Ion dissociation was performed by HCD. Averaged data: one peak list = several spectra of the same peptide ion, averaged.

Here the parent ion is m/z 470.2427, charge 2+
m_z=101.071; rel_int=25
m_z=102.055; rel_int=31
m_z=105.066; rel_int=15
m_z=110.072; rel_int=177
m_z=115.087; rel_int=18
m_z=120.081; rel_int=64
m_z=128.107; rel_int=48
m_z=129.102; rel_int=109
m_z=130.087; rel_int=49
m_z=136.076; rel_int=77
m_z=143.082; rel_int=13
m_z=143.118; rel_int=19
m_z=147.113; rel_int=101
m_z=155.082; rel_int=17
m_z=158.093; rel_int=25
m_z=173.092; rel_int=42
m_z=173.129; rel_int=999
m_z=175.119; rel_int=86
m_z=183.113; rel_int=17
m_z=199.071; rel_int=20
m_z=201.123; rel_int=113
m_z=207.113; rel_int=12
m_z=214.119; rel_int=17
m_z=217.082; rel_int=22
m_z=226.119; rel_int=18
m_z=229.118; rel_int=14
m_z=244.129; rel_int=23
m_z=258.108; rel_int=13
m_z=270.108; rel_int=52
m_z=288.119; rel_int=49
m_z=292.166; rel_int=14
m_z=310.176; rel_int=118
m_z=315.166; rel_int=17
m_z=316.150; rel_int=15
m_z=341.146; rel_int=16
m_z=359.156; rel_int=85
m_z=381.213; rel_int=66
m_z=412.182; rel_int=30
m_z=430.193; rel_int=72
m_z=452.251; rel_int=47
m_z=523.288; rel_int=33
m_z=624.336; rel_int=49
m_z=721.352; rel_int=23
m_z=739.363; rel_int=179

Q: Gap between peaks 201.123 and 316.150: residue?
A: gap=115.027; residue=aspartate (D); residue mass=115.027

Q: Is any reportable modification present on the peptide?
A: None to report.

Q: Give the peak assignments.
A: 115.09: AA-CO internal | 129.10: y1-H2O+ | 130.09: y1-NH3+ | 136.08: imm. Y | 143.08: AA internal | 147.11: y1+ | 155.08: TA-H2O internal | 173.09: TA internal | 173.13: a2+ | 183.11: b2-H2O+ | 199.07: DT-H2O internal | 201.12: b2+ | 214.12: AAA internal | 217.08: DT internal | 226.12: TAA-H2O internal | 229.12: ID internal | 244.13: TAA internal | 270.11: DTA-H2O internal | 288.12: DTA internal | 292.17: y2-H2O+ | 310.18: y2+ | 315.17: TAAA internal | 316.15: b3+ | 359.16: DTAA internal | 381.21: y3+ | 452.25: y4+ | 523.29: y5+ | 624.34: y6+ | 721.35: y7-H2O+ | 739.36: y7+

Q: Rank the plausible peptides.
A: SIDTAAAYK
Match confidence: 0.99

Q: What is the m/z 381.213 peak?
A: At m/z 381.213 the ion is y3+, which denotes the last 3 residues (AYK), charge 1+.